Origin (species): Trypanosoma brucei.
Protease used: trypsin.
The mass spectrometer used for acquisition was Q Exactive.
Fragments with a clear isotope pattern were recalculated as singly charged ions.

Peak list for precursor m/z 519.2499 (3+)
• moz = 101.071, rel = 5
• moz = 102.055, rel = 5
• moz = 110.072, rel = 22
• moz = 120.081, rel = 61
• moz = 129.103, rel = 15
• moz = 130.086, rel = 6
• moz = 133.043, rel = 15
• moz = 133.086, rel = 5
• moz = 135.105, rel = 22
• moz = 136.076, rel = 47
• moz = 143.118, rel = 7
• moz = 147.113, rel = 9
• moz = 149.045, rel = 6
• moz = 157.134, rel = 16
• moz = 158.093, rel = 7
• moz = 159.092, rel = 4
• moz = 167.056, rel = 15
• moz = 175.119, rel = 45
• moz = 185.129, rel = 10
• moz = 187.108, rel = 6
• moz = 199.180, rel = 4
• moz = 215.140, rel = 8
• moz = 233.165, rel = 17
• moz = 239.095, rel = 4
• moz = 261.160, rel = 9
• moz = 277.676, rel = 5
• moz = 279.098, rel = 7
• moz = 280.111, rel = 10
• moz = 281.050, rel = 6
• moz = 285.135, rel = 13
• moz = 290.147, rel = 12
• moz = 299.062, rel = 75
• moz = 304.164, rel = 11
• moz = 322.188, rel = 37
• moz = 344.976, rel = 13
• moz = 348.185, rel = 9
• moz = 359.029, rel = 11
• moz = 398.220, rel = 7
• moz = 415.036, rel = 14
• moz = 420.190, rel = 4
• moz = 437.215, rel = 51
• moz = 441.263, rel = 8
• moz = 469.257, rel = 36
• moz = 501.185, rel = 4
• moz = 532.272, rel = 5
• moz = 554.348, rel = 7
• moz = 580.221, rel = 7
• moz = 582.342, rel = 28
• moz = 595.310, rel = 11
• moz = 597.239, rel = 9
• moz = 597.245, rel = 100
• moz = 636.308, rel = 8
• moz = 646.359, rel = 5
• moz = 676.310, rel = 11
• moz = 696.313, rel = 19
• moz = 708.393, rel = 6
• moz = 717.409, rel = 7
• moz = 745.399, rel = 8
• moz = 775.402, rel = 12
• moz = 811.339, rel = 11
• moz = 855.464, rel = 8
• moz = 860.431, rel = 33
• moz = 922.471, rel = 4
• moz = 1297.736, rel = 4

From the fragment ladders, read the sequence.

Given a precursor m/z of 519.2499 and a charge of 3+, the neutral mass equals 1554.728 Da.

The y-ion series, read from the C-terminus, with a start of 19.018 (water plus a proton):
y1 175.119: +156.101 = R
y2 290.147: +115.028 = D
y3 437.215: +147.068 = F
y4 597.245: +160.030 = C(+57.02)
y5 696.313: +99.068 = V
y6 811.339: +115.026 = D
The last y ion falls 744.40 short of MH+, which corresponds to a gap, not read here

From a start of one proton (1.007), the b ions read from the N-terminal end:
b2 185.129: +184.122 = a gap that could be A + L/I
b3 322.188: +137.059 = H
b4 469.257: +147.069 = F
b5 582.342: +113.085 = L/I
b6 745.399: +163.057 = Y
b7 860.431: +115.032 = D

Result: [gap 184.122]HFLYDVC(+57.02)FDR, incomplete where a mass is shown. Each L may be isoleucine.

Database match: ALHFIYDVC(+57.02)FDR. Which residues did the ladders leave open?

184.122: AL, 184.121 by calculation
Total: 1554.729 Da calculated, 1554.728 Da from the precursor.

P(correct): 99%
Explained peaks:
110.07 Imm-H
120.08 Imm-F
133.04 Imm-C(cam)
136.08 Imm-Y
157.13 a2
158.09 y1-NH3
175.12 y1
185.13 b2
233.17 int. FI-CO
261.16 int. FI
279.10 int. YD
285.14 int. HF
290.15 y2
322.19 b3
398.22 int. LHF
420.19 y3-NH3
437.22 y3
441.26 a4
469.26 b4
554.35 a5
580.22 y4-NH3
582.34 b5
597.25 y4
696.31 y5
717.41 a6
745.40 b6
811.34 y6
860.43 b7